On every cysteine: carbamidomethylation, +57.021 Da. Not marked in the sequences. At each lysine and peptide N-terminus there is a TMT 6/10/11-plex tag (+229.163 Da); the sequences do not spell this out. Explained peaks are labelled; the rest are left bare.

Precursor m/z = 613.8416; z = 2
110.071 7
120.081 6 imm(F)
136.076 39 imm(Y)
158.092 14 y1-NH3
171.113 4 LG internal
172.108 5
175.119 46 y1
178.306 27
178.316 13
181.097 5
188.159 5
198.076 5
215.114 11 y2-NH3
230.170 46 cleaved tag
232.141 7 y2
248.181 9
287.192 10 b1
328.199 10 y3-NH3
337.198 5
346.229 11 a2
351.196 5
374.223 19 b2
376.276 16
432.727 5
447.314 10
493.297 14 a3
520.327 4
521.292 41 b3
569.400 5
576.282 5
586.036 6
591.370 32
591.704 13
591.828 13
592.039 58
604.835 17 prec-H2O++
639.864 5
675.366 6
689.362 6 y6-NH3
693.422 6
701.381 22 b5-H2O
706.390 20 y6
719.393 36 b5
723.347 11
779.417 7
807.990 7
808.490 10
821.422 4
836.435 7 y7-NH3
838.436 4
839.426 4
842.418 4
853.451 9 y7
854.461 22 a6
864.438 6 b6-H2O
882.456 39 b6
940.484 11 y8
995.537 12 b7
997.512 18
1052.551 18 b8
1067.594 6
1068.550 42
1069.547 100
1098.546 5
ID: GSFPTYLGR (0.99)
Formula: C54[13C]4H88N13[15N]O15
Theoretical neutral mass: 1225.6658 Da
Precursor error: +2.3 ppm
Explained intensity: 50%
Bonds covered: 7 of 8
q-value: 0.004
Observed mass: 1225.669 Da
Stretches of unproven order: P4-T5

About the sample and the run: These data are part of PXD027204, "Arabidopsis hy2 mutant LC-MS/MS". The biological material was derived from Arabidopsis thaliana. Experimental condition: strain: Col-4; material: seedlings; genotype: wild type; medium: half-strength Murashige and Skoog, 1% sucrose, agar; fraction: 5. The protein sample was treated with trypsin for digestion. Tandem mass spectra were obtained on Orbitrap Fusion Lumos by means of HCD fragmentation.